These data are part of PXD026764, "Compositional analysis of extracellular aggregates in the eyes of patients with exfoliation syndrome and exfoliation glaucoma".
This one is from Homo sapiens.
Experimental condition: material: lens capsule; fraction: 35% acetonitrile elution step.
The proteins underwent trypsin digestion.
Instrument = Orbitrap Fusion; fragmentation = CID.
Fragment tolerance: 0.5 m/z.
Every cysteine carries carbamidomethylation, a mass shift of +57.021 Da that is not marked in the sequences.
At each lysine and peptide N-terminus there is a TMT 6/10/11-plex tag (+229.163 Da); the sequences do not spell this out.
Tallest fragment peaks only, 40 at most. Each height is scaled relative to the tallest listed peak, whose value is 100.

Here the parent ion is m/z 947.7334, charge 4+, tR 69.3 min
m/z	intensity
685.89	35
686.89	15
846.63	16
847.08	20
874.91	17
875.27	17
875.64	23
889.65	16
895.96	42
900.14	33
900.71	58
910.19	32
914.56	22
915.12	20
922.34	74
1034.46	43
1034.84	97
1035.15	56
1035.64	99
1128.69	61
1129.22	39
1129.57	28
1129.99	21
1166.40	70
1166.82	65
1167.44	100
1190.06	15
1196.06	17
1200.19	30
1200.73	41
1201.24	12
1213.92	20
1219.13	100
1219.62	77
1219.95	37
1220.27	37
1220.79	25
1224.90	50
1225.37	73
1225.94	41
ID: unidentified
Neutral mass: 3786.904 Da